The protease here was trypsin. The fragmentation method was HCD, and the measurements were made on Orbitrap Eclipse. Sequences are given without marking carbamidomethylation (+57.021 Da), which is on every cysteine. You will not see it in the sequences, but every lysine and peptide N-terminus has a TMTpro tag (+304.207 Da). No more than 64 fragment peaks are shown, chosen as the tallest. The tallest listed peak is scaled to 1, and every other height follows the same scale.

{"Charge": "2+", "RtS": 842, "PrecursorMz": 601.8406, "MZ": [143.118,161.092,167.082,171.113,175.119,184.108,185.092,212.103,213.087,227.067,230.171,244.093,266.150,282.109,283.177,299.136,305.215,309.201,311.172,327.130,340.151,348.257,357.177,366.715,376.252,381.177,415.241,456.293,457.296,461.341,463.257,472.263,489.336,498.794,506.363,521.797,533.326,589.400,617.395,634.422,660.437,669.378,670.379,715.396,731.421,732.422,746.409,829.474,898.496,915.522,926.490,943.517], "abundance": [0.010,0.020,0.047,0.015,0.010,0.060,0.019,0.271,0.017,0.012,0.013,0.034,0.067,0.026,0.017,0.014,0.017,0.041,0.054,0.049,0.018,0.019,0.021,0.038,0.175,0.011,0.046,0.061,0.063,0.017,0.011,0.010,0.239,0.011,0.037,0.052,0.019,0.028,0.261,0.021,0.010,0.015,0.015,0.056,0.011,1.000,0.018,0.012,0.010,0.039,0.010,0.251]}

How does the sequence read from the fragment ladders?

For the precursor at m/z 601.8406 in charge state 2+, the neutral mass is 1201.667 Da.

b ladder, starting at 1.007 for a proton, read from the N-terminus:
b1 376.252: +375.245 = A with the terminal +304.21
b2 489.336: +113.084 = L/I
b3 617.395: +128.059 = Q
b4 732.422: +115.027 = D
b5 829.474: +97.052 = P
b6 943.517: +114.043 = N
What is left from the last b ion to MH+ less water: 241.15 = a gap that could be L/I + Q

Putting the steps together: ALQDPN(241.15 Da). This is not a full sequence. Each L may be isoleucine.

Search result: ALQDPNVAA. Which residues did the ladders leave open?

241.15: VAA, 241.143 by calculation
Its calculated mass is 1201.663 Da, and the precursor gives 1201.667.

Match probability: 99%
Fragment matches:
ion	m/z
y2+ +AA	161.092
b1+ +A	376.252
b2+ +L	489.336
b3+ +Q	617.395
b4+ +D	732.422
b5+ +P	829.474
b6+ +N	943.517
y4-NH3+	357.177
b4-NH3+	715.396
b6-NH3+	926.490
a1+	348.257
a2+	461.341
a3+	589.400
a6+	915.522
int(VA-CO)	143.118
int(VA)	171.113
int(PN-CO)	184.108
int(DP-CO)	185.092
int(PN)	212.103
int(DP)	213.087
int(QD)	244.093
int(PNV)	311.172
int(DPN)	327.130
intact tag	305.215